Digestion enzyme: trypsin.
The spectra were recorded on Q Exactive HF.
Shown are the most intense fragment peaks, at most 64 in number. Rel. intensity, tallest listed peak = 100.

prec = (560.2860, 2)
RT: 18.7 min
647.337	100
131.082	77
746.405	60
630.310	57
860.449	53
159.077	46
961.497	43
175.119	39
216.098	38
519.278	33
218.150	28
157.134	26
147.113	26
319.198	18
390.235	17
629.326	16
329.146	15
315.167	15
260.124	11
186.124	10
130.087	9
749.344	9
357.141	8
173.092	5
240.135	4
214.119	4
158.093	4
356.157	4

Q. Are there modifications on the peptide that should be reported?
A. No, there is none to report.

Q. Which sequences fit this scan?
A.
  SATNVQEATAK (prob. 99%)

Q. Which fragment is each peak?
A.
130.087	y1-NH3
131.082	a2
147.113	y1
159.077	b2
173.092	internal AT
186.124	internal NV-CO
214.119	internal NV
216.098	internal TN
218.150	y2
260.124	b3
315.167	y6-H2O²⁺
319.198	y3
329.146	internal QEA
356.157	b4-H2O
357.141	b4-NH3
390.235	y4
519.278	y5
629.326	y6-H2O
630.310	y6-NH3
647.337	y6
746.405	y7
860.449	y8
961.497	y9

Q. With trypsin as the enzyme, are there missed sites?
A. Zero.

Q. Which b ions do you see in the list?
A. b2 and b3.

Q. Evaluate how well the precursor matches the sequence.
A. Calculation gives m/z 560.2857, hence an error of +0.6 ppm.